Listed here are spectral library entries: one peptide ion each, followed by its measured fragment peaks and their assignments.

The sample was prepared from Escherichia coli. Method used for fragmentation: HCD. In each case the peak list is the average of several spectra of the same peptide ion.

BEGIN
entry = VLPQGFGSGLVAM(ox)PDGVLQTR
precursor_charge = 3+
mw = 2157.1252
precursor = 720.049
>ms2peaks
    [101.071 0.09] [immonium Q]
    [102.055 0.09]
    [110.071 0.63]
    [115.087 0.08]
    [120.081 0.36] [immonium F]
    [129.102 0.39]
    [130.087 0.10]
    [136.076 0.38]
    [138.055 0.20]
    [141.103 0.08]
    [143.118 0.09]
    [147.113 0.18]
    [157.134 0.08]
    [158.093 0.07] [y1-NH3]
    [169.098 0.13]
    [169.134 0.24]
    [173.129 0.08]
    [175.119 0.38] [y1]
    [183.150 0.12]
    [185.093 0.07]
    [185.165 0.26] [a2]
    [187.144 0.16]
    [197.129 0.23]
    [199.181 0.07]
    [200.140 0.10]
    [201.124 0.13]
    [202.053 0.06]
    [211.145 0.12]
    [213.088 0.11]
    [213.160 0.11] [b2]
    [215.139 0.16]
    [219.080 0.07]
    [226.119 0.25]
    [228.135 0.12]
    [233.132 0.11]
    [254.150 0.06]
    [270.108 0.08] [PDG internal]
    [282.182 0.10]
    [283.142 0.19] [PQG internal]
    [311.140 0.17]
    [369.179 0.06] [PDGV internal]
    [402.215 0.08]
    [404.226 0.07] [y3]
    [430.209 0.07] [PQGF internal]
    [443.244 0.14] [y8++]
    [517.311 0.13] [y4]
    [631.286 0.12]
    [668.328 0.06]
    [673.400 0.47] [y6]
    [715.371 0.22]
    [726.358 0.08]
    [745.372 0.11]
    [746.416 0.26]
    [788.426 0.17] [y7]
    [815.442 0.09] [a9]
    [843.438 0.18] [b9]
    [885.479 1.00] [y8]
    [914.472 0.14]
    [918.469 0.21]
    [956.523 0.10] [b10]
    [968.517 0.10] [y9-CH4SO]
    [1039.558 0.12] [y10-CH4SO]
    [1055.598 0.10] [b11]
    [1057.597 0.23]
END
Confidence: firm

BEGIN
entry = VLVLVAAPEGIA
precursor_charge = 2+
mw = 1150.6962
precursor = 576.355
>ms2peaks
    [84.044 0.07] [immonium E-H2O]
    [84.081 0.06]
    [86.096 1.00] [immonium L/I]
    [90.055 0.03] [y1]
    [101.071 0.06]
    [102.055 0.05] [immonium E]
    [104.053 0.06]
    [110.072 0.07]
    [120.081 0.79]
    [129.102 0.07]
    [130.086 0.03]
    [136.076 0.10]
    [143.118 0.10]
    [147.113 0.06]
    [159.092 0.03]
    [169.097 0.04]
    [172.072 0.07]
    [175.119 0.11]
    [183.150 0.03]
    [185.165 0.13] [a2]
    [197.129 0.03]
    [199.180 0.03]
    [200.140 0.03]
    [201.124 0.03]
    [204.134 0.06]
    [211.144 0.05]
    [213.160 0.25] [b2]
    [215.140 0.03]
    [215.315 0.09]
    [215.342 0.08]
    [216.098 0.03]
    [227.102 0.09]
    [267.149 0.21]
    [284.125 0.10] [PEG internal]
    [284.196 0.03] [LVA internal]
    [295.144 0.06]
    [312.227 0.12] [b3]
    [317.219 0.05]
    [324.229 0.06]
    [326.244 0.03] [LVL internal]
    [347.205 0.03]
    [355.070 0.04]
    [355.235 0.03] [LVAA internal]
    [369.211 0.06]
    [383.266 0.05] [VLVA internal]
    [397.208 0.06] [PEGI internal]
    [403.207 0.04]
    [425.311 0.06] [b4]
    [454.303 0.06]
    [468.315 0.03]
    [474.267 0.04]
    [486.256 0.08] [y5]
    [496.348 0.05]
    [553.371 0.03]
    [567.388 0.10]
    [595.421 0.04] [b6]
    [603.308 0.04]
    [640.440 0.11]
    [666.457 0.05] [b7]
    [704.364 0.03]
    [831.423 0.03]
    [832.426 0.04]
    [855.533 0.06]
    [856.523 0.03]
END
Confidence: firm

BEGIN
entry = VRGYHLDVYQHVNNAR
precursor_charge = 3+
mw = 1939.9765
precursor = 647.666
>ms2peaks
    [136.076 0.32] [immonium Y]
    [147.113 0.58]
    [148.060 0.16]
    [173.128 0.11]
    [175.119 0.25] [y1]
    [185.092 0.10]
    [186.123 0.10]
    [200.139 0.18]
    [201.086 0.14]
    [201.124 0.17]
    [204.134 0.27]
    [213.087 0.14]
    [218.150 0.83]
    [230.113 0.53]
    [258.108 0.54]
    [261.144 0.13]
    [275.124 0.12]
    [293.167 0.10]
    [303.145 0.12]
    [331.234 0.10]
    [355.688 0.14] [y6++]
    [367.198 0.19]
    [402.271 0.27]
    [404.182 0.29]
    [417.188 0.30]
    [421.218 0.51] [b7++]
    [446.710 0.14]
    [456.755 0.13]
    [470.753 0.19] [b8++]
    [474.239 0.16] [y4]
    [480.284 0.20]
    [482.230 0.22]
    [573.312 0.24] [y5]
    [595.307 0.18] [b5-H2O]
    [613.324 0.10] [b5]
    [619.321 0.11]
    [629.322 0.20]
    [638.330 0.12]
    [638.804 0.16]
    [641.995 0.11] [prec-NH3+++]
    [665.283 0.11]
    [694.378 0.12]
    [704.364 0.16]
    [710.366 0.37] [y6]
    [764.351 0.11]
    [777.379 0.17]
    [785.895 0.45]
    [833.365 0.31]
    [834.385 0.12]
    [838.430 0.16] [y7]
    [841.427 0.26] [b7]
    [842.435 0.48]
    [851.378 0.19]
    [878.375 0.11]
    [892.414 0.71]
    [906.956 0.12]
    [963.451 1.00]
    [974.510 0.11]
    [1048.538 0.40]
    [1076.536 0.68]
    [1119.580 0.18]
    [1147.573 0.43]
    [1165.580 0.15]
    [1231.627 0.14] [b10]
END
Confidence: firm